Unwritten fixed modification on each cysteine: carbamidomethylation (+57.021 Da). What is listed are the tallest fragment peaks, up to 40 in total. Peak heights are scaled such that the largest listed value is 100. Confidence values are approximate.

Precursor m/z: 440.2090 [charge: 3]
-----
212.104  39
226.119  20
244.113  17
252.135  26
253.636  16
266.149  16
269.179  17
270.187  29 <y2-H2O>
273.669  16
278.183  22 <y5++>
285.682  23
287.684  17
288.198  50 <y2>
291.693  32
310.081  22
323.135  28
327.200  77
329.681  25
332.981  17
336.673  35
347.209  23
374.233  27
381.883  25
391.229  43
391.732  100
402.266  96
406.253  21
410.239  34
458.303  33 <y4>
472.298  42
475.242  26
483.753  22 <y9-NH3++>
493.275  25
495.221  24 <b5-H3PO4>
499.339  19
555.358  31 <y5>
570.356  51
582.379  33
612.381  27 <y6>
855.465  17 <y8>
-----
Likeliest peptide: AS(+79.97)PQENGPAVHK(+4.03)
Probability: 99%
Modified residues: phosphorylation on S2 and a SILAC label on K12; Precursor error: +2.7 ppm; Intensity explained: 20%; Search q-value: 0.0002; Source protein: Protein PRRC2B (PRRC2B, Q5JSZ5); Organism: Homo sapiens; Neutral mass: 1317.605 Da

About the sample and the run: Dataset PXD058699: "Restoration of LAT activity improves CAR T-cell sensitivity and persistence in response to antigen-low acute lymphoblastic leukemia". Sample organism: Homo sapiens. Sample details: strain: Jurkat (CD22BBz CAR clone) co-incubated with NALM6; material: cells; time: 15 min co-incubation; extract: phosphopeptides (TiO2 and Fe-NTA enrichment); fraction: high pH fraction 11. The digest was prepared with trypsin. Fragmentation by HCD; spectra measured on Q Exactive HF-X.